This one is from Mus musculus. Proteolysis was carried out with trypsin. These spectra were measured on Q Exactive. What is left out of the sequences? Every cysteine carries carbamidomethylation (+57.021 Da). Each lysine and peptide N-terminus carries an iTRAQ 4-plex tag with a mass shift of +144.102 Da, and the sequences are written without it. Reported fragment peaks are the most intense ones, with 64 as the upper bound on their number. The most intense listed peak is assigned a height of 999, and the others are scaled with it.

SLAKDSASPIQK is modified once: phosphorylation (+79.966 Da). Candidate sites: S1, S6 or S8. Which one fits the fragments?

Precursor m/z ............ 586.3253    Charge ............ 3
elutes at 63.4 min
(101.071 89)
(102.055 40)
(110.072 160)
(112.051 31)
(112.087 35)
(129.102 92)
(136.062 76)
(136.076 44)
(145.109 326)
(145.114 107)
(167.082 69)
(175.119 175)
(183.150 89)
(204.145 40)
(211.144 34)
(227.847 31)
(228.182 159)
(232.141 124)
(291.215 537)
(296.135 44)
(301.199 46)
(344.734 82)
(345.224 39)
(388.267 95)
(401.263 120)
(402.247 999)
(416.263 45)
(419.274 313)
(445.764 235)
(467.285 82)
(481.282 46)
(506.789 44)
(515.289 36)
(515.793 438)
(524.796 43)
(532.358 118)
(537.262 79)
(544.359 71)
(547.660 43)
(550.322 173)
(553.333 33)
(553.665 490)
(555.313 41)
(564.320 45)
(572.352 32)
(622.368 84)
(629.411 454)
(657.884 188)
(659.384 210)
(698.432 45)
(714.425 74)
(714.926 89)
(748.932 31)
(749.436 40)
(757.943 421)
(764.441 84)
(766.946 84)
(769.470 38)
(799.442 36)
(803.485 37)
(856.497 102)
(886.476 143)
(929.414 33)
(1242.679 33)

It is on S8, making the peptide SLAKDSAS[Phospho]PIQK. A fit to b(6)(2+) at 445.764 and b(7)(2+) at 481.282 is obtained with S8 and not with S6. Fits S8, not S1: b(1) at 232.141, b(4)(2+) at 344.734 and b(6)(2+) at 445.764.

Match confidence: secure
Ions assigned: 291.215 [y(1)] | 419.274 [y(2)] | 532.358 [y(3)] | 629.411 [y(4)] | 232.141 [b(1)] | 345.224 [b(2)] | 416.263 [b(3)] | 344.734 [b(4)(2+)] | 803.485 [b(5)] | 402.247 [b(5)(2+)] | 445.764 [b(6)(2+)] | 481.282 [b(7)(2+)] | 401.263 [y(2)-18] | 698.432 [y(5)-98] | 769.470 [y(6)-98] | 856.497 [y(7)-98] | 622.368 [y(9)-98(2+)] | 657.884 [y(10)-98(2+)] | 714.425 [y(11)-98(2+)] | 515.793 [b(8)-98(2+)] | 564.320 [b(9)-98(2+)] | 204.145 [a(1)] | 388.267 [a(3)] | 553.665 [prec-98(3+)] | 183.150 [internal PI-28] | 211.144 [internal PI] | 572.352 [internal LAKD] | 101.071 [imm. Q] | 145.109 [intact tag] | 714.926 [y(11)-98(2+)+i]